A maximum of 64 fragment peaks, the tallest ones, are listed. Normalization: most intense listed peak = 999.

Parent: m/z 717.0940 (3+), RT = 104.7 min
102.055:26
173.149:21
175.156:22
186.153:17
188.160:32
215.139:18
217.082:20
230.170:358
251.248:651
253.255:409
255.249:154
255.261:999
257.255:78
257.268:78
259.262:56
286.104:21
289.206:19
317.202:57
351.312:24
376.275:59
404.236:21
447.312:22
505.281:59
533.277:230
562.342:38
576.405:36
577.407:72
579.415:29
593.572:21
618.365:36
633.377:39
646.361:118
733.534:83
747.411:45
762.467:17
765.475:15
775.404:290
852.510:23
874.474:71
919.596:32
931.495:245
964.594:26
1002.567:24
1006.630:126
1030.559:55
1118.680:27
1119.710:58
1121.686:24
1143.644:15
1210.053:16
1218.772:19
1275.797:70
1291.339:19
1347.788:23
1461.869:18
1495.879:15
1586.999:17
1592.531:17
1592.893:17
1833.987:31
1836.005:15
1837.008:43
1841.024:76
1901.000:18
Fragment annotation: y1 376.28, y2 733.53, y4 919.60, y5 1006.63, y6 1119.71, y7 1218.77, y8 1275.80, b1 317.20, b2 404.24, b3 533.28, b4 646.36, b5 775.40, b6 874.47, b7 931.50, b8 1030.56, b9 1143.64, a1 289.21, a3 505.28, a4 618.37, a5 747.41, a8 1002.57, immonium E 102.06, intact tag 230.17
Sequence: (tmt)-SSEIEVGVISADK(tmt)K(tmt), confident, 99%
Mods: a TMT 6/10/11-plex tag on the N-terminus, a TMT 6/10/11-plex tag on K13 and a TMT 6/10/11-plex tag on K14 | Formula: C86[13C]12H168N19[15N]3O30 | Theoretical neutral mass: 2148.2610 Da | Precursor error: -0.4 ppm | Explained intensity: 39% | Bonds covered: 12 of 13 | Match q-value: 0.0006 | Taxon: Mytilus galloprovincialis | Order not shown by the fragments: A11-D12

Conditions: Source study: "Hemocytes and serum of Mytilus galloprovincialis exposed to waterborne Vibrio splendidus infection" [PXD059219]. Sampled organism(s): Mytilus galloprovincialis. Sample conditions: run type: fraction series; material: hemocytes; tmt mix: 5 control and 5 Vibrio splendidus infected pools; fraction: high pH fraction 5. Digest: trypsin. For these measurements the instrument was LTQ Orbitrap Elite.